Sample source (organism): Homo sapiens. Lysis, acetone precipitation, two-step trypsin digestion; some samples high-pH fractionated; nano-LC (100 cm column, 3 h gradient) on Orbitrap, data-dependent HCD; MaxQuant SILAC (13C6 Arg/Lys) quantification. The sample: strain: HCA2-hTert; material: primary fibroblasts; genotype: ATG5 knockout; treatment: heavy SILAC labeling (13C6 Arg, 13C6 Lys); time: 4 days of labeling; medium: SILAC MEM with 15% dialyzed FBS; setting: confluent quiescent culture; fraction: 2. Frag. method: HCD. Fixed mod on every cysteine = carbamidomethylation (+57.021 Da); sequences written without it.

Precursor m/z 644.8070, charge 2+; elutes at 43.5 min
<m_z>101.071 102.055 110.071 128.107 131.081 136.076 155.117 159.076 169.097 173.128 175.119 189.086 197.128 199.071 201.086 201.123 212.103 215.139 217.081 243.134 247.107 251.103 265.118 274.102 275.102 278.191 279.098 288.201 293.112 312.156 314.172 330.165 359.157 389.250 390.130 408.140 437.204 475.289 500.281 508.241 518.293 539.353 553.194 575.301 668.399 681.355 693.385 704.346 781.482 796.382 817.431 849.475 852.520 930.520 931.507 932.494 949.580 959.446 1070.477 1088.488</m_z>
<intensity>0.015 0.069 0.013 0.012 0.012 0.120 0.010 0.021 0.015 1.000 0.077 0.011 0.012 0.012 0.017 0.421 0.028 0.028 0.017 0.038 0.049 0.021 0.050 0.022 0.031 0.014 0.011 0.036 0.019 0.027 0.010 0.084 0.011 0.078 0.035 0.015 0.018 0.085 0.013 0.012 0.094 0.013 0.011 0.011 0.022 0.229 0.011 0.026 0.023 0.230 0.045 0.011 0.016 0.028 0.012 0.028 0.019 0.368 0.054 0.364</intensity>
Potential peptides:
* SLEYDYETIR (secure, 99%)
Share of listed intensity explained: 84%
Backbone bonds with an ion: 8 of 9
Protein: Membrane-bound acylglycerophosphatidylinositol O-acyltransferase MBOAT7 (MBOAT7, Q96N66)
Location: 291-300
Organism: Homo sapiens
Precursor neutral mass: 1287.599 Da
Stretches of unproven order: S1-L2
Fragment assignments: {"102.055": "imm(E)", "136.076": "imm(Y)", "173.128": "a2", "175.119": "y1", "197.128": "internal-TI-H2O", "201.123": "b2", "215.139": "internal-TI", "243.134": "internal-LE", "251.103": "internal-YD-CO", "265.118": "internal-EY-CO", "275.102": "internal-EY-H2O", "279.098": "internal-YD", "288.201": "y2", "293.112": "internal-EY", "312.156": "b3-H2O", "330.165": "b3", "389.250": "y3", "390.130": "internal-EYD-H2O", "408.140": "internal-EYD", "500.281": "y4-H2O", "518.293": "y4", "681.355": "y5", "796.382": "y6", "959.446": "y7", "1070.477": "y8-H2O", "1088.488": "y8"}